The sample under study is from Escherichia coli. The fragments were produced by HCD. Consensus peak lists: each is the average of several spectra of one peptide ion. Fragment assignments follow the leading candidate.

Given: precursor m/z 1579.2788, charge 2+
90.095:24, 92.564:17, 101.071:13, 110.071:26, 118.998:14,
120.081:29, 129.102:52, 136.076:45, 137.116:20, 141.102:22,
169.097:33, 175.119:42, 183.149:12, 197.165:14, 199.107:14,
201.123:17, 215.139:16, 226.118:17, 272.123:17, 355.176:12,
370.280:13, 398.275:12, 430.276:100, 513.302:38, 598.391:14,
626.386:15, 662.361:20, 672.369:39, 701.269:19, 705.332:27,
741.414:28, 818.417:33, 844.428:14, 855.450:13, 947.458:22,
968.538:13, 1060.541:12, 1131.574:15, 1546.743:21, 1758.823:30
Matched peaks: {"101.071": "imm Q", "175.119": "y_1", "226.118": "int QP", "272.123": "int GVD", "370.280": "a_4", "398.275": "b_4", "430.276": "y_4", "513.302": "b_5", "598.391": "a_6", "626.386": "b_6", "705.332": "y_6", "741.414": "b_7", "818.417": "y_7", "855.450": "b_8", "947.458": "y_8", "968.538": "b_9", "1060.541": "y_9", "1131.574": "y_10", "1546.743": "y_14", "1758.823": "y_16"}
Likeliest peptide: KLGVDIDNLLCSQPDTGEQALEIC(cam)DALAR
Certainty: 99%
PTMs: carbamidomethylation on C24
Monoisotopic mass: 3156.5431 Da
Bond coverage: 15 of 28
Taxon: Escherichia coli
Order not shown by the fragments: K1-V4, L10-Q13, P14-D15, T16-Q19, C24-D25, A26-A28